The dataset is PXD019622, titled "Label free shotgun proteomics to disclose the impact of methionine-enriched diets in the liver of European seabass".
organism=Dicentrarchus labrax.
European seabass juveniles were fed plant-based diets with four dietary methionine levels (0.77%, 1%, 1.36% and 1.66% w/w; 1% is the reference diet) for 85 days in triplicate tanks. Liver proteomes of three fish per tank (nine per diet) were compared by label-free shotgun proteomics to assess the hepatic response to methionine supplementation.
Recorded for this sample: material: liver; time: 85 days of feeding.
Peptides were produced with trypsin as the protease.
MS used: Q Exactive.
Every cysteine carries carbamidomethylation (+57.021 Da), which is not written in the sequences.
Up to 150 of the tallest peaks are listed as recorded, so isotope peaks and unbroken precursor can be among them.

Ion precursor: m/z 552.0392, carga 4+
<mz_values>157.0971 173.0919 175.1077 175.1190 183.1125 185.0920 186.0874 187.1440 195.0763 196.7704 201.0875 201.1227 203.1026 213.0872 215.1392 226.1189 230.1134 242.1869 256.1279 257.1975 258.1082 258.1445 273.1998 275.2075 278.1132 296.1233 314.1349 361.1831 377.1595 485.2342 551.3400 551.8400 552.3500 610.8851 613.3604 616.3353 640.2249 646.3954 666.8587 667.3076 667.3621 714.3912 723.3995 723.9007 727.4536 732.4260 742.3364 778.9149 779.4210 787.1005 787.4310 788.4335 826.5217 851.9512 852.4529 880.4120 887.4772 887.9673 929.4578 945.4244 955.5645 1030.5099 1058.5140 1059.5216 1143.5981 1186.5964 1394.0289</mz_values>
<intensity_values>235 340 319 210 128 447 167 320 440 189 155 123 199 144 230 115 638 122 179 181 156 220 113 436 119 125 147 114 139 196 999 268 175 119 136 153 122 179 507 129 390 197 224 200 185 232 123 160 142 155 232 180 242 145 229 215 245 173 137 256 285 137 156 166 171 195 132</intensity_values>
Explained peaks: b2-17 213.0872, b2 230.1134, y2-18 257.1975, y2 275.2075, b3-17 314.1349, b5-18 485.2342, y10(2+) 616.3353, y11(2+) 666.8587, y11(2+) 13C 667.3621, y12-18(2+) 714.3912, y12(2+) 723.3995, y12(2+) 13C 723.9007, y6 732.4260, b7-18 742.3364, y13-17(2+) 778.9149, y13-17(2+) 13C 779.4210, y14(2+) 851.9512, y14(2+) 13C 852.4529, y15(2+) 887.4772
Ranking:
#1 TQTTAEQITDRDLSEQIKK	90%
Modifications: none
Elemental formula: C91H157N27O36
Calculated monoisotopic mass: 2204.1285 Da
Mass error: -0.3 ppm
From protein: Heme oxygenase (LOC127354161, A1YVV0)
Species: Dicentrarchus labrax